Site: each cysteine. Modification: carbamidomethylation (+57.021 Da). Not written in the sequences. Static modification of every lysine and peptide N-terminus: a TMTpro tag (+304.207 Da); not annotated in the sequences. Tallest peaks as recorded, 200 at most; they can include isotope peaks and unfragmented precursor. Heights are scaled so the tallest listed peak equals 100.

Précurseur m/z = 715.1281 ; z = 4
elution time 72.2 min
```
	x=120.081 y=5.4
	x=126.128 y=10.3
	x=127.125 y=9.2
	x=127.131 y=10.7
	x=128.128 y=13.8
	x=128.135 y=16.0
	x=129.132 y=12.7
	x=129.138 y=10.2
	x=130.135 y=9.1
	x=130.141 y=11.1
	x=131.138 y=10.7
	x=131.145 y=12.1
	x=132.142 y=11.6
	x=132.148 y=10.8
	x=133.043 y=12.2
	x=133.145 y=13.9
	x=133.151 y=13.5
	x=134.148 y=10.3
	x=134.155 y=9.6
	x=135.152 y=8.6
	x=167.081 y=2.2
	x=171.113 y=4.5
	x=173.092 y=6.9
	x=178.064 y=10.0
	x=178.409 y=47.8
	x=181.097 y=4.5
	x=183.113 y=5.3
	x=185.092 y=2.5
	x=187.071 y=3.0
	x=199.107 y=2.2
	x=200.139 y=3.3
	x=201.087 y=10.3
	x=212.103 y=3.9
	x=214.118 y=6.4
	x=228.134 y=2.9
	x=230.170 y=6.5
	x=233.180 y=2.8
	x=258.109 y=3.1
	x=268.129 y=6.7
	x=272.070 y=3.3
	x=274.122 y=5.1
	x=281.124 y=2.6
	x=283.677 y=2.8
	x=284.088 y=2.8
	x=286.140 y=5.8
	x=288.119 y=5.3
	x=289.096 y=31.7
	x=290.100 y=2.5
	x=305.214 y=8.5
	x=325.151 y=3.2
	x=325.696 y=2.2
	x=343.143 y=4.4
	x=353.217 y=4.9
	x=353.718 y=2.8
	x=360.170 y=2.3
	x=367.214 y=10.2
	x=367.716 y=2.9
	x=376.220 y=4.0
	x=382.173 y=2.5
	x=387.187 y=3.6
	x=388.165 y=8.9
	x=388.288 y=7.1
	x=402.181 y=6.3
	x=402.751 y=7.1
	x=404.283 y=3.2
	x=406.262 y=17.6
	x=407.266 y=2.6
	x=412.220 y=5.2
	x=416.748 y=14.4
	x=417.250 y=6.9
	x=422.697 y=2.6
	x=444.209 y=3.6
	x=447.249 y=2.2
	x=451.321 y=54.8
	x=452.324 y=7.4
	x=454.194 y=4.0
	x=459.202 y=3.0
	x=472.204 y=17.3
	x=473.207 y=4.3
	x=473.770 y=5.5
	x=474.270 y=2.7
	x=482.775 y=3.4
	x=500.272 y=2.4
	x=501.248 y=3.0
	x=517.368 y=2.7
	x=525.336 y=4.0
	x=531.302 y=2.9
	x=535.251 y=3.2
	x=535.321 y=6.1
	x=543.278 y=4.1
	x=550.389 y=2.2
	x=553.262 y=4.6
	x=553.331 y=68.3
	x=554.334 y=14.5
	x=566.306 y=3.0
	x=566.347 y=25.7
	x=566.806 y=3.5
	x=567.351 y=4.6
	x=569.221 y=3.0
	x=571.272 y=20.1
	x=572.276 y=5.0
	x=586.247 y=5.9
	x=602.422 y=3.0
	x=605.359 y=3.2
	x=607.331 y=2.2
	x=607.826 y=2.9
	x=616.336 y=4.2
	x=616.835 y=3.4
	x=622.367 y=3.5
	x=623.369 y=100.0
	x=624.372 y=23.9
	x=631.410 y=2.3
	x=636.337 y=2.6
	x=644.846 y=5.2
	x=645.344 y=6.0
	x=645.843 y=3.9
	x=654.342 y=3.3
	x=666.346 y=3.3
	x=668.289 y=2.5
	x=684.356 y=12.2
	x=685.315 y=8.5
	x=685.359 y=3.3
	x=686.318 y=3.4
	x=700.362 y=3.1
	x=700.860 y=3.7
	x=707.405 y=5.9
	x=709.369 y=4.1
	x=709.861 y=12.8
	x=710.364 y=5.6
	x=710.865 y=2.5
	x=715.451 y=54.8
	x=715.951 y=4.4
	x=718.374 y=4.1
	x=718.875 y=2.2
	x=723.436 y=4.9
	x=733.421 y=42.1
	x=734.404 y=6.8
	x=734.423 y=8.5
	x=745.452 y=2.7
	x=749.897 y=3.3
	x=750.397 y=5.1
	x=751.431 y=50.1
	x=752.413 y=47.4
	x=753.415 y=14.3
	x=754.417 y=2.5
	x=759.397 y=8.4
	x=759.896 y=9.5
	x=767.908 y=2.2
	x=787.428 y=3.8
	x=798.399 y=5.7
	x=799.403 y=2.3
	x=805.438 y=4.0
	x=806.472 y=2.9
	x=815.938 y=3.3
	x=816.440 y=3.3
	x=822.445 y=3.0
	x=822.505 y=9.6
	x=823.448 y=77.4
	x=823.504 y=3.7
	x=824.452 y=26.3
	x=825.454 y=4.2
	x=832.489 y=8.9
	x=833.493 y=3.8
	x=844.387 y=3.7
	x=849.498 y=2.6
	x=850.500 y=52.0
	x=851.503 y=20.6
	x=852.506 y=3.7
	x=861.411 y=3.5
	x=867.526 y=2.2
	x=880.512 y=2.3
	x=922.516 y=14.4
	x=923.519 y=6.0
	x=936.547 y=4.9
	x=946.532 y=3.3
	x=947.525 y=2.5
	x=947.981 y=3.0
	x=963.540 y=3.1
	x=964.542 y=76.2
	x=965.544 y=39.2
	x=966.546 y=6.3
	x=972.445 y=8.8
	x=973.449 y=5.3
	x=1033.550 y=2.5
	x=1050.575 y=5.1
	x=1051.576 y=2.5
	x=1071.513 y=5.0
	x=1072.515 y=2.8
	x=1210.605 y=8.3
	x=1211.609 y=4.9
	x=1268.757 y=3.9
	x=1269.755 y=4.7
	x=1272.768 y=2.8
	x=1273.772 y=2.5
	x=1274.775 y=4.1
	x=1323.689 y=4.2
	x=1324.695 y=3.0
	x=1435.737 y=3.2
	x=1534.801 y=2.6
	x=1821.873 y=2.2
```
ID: TFPTVNPSTGEVICQVAEGDK
Assignment confidence: 0.99
PTMs: only the fixed ones
Elemental formula: C112[13C]14H203N27[15N]4O41S
Matched intensity: 72%
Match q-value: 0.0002
Protein: Aldehyde dehydrogenase, mitochondrial (ALDH2, P05091)
Organism: Homo sapiens
Measured neutral mass: 2856.483 Da
Order not fixed by the main ion series: P3-T4, P7-E11
Fragment assignments:
120.08 F immonium
126.13 reporter
127.13 reporter
127.13 reporter
128.13 reporter
128.14 reporter
129.13 reporter
129.14 reporter
130.14 reporter
130.14 reporter
131.14 reporter
131.15 reporter
132.14 reporter
132.15 reporter
133.04 C(cam) immonium
133.15 reporter
133.15 reporter
134.15 reporter
134.16 reporter
135.15 reporter
167.08 int. PS-18
171.11 int. VA
173.09 int. AE-28
181.10 int. PT-18
185.09 int. PS
187.07 int. GE
199.11 int. PT
200.14 int. QV-28
201.09 int. AE
212.10 int. NP
214.12 int. VN
228.13 int. QV
258.11 int. AEG
268.13 int. PST-18
274.12 int. IC
283.68 y2(2+)
286.14 int. PST
288.12 int. TGE
289.10 int. CQ
290.10 int. CQ isotope
305.21 cleaved tag
387.19 int. TGEV
388.17 int. CQV
402.18 int. ICQ
406.26 b1
407.27 b1 isotope
412.22 int. PTVN
451.32 y1
452.32 y1 isotope
459.20 int. CQVA
472.20 int. PSTGE
473.21 int. PSTGE isotope
501.25 int. VICQ
525.34 a2
535.32 b2-18
553.33 b2
554.33 b2 isotope
566.35 y2
567.35 y2 isotope
571.27 int. PSTGEV
572.28 int. PSTGEV isotope
605.36 y3-18
623.37 y3
624.37 y3 isotope
723.44 a4
733.42 b4-18
734.40 y4-18
734.42 b4-18 isotope
751.43 b4
752.41 y4
753.42 y4 isotope
754.42 y4 2nd isotope
805.44 y5-18
822.51 a5
823.45 y5
823.50 a5 isotope
824.45 y5 isotope
825.45 y5 2nd isotope
832.49 b5-18
833.49 b5-18 isotope
850.50 b5
851.50 b5 isotope
852.51 b5 2nd isotope
922.52 y6
923.52 y6 isotope
936.55 a6
946.53 b6-18
964.54 b6
965.54 b6 isotope
966.55 b6 2nd isotope
1033.55 y7-17
1050.58 y7
1051.58 y7 isotope
1210.61 y8
1211.61 y8 isotope
1323.69 y9
1324.70 y9 isotope
1435.74 b11
1534.80 b12

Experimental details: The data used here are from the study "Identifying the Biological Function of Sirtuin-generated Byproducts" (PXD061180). Organism of origin: Homo sapiens. Recorded for this sample: strain: HCT116; material: cell lysate; extract: soluble fraction after 48-58 °C heat gradient; multiplexed treatments: water control, O-acetyl-ADP-ribose, ADP-ribose, nicotinamide, NAD, AMP (1 mM each). The peptides come from proteins digested with trypsin. Instrument: Orbitrap Fusion Lumos (fragmentation by HCD).